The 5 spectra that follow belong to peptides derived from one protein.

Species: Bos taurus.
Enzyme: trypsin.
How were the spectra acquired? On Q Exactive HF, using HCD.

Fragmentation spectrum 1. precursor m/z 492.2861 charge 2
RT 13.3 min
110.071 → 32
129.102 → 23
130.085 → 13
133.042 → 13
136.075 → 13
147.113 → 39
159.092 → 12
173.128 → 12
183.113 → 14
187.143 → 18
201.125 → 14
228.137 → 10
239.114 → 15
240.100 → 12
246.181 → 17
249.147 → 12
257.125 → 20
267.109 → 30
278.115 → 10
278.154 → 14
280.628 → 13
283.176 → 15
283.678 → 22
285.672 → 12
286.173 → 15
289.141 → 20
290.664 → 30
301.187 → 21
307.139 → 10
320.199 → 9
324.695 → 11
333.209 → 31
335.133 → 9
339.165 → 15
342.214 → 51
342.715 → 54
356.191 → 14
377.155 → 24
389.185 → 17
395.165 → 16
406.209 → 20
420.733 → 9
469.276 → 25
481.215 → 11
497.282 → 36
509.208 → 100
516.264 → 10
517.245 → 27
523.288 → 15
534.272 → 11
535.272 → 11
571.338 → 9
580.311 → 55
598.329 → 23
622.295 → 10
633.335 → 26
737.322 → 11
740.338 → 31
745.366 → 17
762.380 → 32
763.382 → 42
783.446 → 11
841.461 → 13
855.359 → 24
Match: VTWKPAPGK - 0.98
Matched peaks: 147.11 y(1) +K, 301.19 y(3) +PG, 469.28 y(5) +PA, 783.45 y(7) +WK, 201.13 b(2) +VT, 129.10 y(1)-H2O, 130.09 y(1)-NH3, 283.18 y(3)-H2O, 183.11 b(2)-H2O, 497.28 b(4)-H2O, 249.15 b(4)-H2O 2+, 173.13 a(2), 159.09 imm(W)
Probable co-eluting peptide: RKPDTIEVQQMK, charge 3, m/z 491.60; its peaks: 278.15 y(2), 406.21 y(3), 534.27 y(4), 598.33 b(5), 633.34 y(5), 762.38 y(6)

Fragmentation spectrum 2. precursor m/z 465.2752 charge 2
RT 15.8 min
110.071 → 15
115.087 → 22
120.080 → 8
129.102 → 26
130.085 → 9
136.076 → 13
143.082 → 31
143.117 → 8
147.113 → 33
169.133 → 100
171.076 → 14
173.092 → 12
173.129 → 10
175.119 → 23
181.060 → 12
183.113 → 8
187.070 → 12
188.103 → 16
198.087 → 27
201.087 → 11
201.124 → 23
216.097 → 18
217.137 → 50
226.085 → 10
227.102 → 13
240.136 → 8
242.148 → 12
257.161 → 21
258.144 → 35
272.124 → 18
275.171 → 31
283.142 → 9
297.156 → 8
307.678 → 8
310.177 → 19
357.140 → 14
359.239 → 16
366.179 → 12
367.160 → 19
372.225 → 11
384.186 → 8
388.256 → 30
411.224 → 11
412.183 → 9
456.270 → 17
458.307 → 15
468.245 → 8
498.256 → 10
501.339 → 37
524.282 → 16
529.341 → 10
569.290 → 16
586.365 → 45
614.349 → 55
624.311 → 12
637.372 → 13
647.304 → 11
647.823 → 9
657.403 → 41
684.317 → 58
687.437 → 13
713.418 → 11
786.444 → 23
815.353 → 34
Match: QNSVLLQK - 0.99
Matched peaks: 147.11 y(1) +K, 275.17 y(2) +Q, 388.26 y(3) +L, 501.34 y(4) +L, 687.44 y(6) +SV, 129.10 y(1)-H2O, 130.09 y(1)-NH3, 257.16 y(2)-H2O, 258.14 y(2)-NH3, 226.09 b(2)-NH3, 412.18 b(4)-NH3, 524.28 b(5)-H2O, 637.37 b(6)-H2O, 456.27 prec-H2O 2+
Probable co-eluting peptide: LMDASTYK, charge 2, m/z 464.73; its peaks: 310.18 y(2), 411.22 y(3), 498.26 y(4), 569.29 y(5), 684.32 y(6)

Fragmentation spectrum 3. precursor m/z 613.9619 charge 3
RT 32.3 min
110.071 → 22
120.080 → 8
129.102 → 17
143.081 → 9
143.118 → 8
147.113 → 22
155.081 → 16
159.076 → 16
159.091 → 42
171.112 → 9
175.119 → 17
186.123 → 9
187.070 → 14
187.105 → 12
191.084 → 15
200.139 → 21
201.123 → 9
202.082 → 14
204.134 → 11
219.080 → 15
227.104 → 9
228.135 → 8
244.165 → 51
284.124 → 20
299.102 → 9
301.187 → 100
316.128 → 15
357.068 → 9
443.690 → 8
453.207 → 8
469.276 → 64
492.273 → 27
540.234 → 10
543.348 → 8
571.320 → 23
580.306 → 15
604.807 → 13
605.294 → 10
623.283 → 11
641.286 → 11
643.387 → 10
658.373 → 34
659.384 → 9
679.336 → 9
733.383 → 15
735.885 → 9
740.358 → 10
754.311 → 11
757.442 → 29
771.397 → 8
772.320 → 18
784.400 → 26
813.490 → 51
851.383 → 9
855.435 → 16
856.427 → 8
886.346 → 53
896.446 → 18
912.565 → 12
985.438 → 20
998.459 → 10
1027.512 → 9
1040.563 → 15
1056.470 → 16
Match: DVTHSTMNVAWEPAPGK - 0.99
Matched peaks: 147.11 y(1) +K, 204.13 y(2) +G, 301.19 y(3) +P, 469.28 y(5) +PA, 784.40 y(7) +WE, 855.44 y(8) +A, 453.21 b(4), 227.10 b(4) 2+, 540.23 b(5) +S, 641.29 b(6) +T, 772.32 b(7) +M, 443.69 b(8) 2+ +N, 985.44 b(9) +V, 1056.47 b(10) +A, 129.10 y(1)-H2O, 186.12 y(2)-H2O, 580.31 y(6)-H2O, 623.28 b(6)-H2O, 754.31 b(7)-H2O, 187.11 a(2), 110.07 imm(H), 159.09 imm(W)

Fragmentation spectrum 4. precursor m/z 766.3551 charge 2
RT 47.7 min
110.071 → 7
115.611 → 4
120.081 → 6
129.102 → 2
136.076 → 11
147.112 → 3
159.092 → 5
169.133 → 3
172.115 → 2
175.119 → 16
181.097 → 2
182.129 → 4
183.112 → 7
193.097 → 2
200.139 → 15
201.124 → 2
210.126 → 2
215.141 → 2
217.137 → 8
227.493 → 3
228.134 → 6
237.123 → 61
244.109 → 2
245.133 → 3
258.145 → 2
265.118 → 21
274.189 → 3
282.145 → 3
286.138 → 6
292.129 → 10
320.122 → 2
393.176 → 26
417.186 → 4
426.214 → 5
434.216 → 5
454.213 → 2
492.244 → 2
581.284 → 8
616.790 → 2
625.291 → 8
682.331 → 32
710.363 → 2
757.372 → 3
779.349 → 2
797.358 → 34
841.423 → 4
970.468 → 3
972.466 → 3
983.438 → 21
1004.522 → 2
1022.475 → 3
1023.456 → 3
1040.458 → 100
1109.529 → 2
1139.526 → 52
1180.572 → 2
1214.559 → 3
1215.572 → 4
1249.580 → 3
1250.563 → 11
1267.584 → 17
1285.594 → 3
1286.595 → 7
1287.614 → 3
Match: TYQVGWDTFC(cam)VR - 0.99
Matched peaks: 175.12 y(1) +R, 274.19 y(2) +V, 434.22 y(3) +C(cam), 581.28 y(4) +F, 682.33 y(5) +T, 797.36 y(6) +D, 983.44 y(7) +W, 1040.46 y(8) +G, 1139.53 y(9) +V, 1267.58 y(10) +Q, 265.12 b(2) +TY, 393.18 b(3) +Q, 492.24 b(4) +V, 417.19 y(3)-NH3, 779.35 y(6)-H2O, 1249.58 y(10)-H2O, 1250.56 y(10)-NH3, 625.29 y(10)-H2O 2+, 237.12 a(2), 200.14 int(QV-CO), 228.13 int(QV), 244.11 int(GW), 292.13 int(YQ), 120.08 imm(F), 136.08 imm(Y), 159.09 imm(W)

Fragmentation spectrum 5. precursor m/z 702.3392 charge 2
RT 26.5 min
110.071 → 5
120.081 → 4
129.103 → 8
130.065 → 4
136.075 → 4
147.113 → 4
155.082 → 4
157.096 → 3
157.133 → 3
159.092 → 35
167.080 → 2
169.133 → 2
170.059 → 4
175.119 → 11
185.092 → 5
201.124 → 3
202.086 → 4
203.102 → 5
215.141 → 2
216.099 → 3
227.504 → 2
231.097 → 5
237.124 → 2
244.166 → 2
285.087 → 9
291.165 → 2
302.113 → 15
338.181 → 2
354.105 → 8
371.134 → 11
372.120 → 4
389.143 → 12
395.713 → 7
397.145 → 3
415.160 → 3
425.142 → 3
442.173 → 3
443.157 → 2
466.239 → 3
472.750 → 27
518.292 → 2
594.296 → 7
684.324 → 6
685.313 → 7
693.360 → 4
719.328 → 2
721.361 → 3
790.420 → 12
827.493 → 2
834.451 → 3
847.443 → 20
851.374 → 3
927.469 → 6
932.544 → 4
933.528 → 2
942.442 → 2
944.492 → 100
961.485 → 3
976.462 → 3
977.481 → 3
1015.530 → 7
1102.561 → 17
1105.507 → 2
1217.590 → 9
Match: WDSAPGPVQQYR - 0.99
Matched peaks: 175.12 y(1) +R, 338.18 y(2) +Y, 466.24 y(3) +Q, 594.30 y(4) +Q, 693.36 y(5) +V, 790.42 y(6) +P, 395.71 y(6) 2+, 847.44 y(7) +G, 944.49 y(8) +P, 472.75 y(8) 2+, 1015.53 y(9) +A, 1102.56 y(10) +S, 1217.59 y(11) +D, 302.11 b(2) +WD, 389.14 b(3) +S, 927.47 y(8)-NH3, 371.13 b(3)-H2O, 442.17 b(4)-H2O, 155.08 int(PG), 136.08 imm(Y), 159.09 imm(W)

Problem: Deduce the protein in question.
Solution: Collagen alpha-1(XII) chain (COL12A1, F1N401).